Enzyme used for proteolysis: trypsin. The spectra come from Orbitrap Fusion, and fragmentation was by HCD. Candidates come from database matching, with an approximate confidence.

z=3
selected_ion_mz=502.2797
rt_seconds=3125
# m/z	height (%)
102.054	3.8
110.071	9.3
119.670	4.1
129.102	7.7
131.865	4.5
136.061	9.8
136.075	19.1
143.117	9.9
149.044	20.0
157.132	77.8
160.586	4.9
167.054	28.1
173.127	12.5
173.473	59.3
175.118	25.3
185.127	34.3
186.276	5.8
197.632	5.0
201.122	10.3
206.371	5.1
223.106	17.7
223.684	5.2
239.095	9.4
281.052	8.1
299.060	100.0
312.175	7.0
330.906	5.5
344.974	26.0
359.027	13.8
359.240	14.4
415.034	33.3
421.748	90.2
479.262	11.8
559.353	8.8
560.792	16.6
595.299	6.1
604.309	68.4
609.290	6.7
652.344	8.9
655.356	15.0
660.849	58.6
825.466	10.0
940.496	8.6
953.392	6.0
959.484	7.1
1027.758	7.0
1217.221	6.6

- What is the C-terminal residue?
  Arginine, R.

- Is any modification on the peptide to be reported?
  No reportable modification.

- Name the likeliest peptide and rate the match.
  ALLSYDGLNQRVR (99%)

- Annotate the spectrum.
  421.748 y7²⁺, 157.132 a2, 604.309 y10²⁺, 660.849 y11²⁺, 185.127 b2, 175.118 y1, 136.075 imm Y, 560.792 y9²⁺, 655.356 y5-NH3, 173.127 int. LS-CO, 479.262 y8²⁺, 201.122 int. LS, 825.466 y7-NH3, 940.496 y8-NH3, 595.299 y10-H2O²⁺

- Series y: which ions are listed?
  y1, y7, y8, y9, y10 and y11.

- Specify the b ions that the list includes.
  b2.

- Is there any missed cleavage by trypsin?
  1 found, after R11.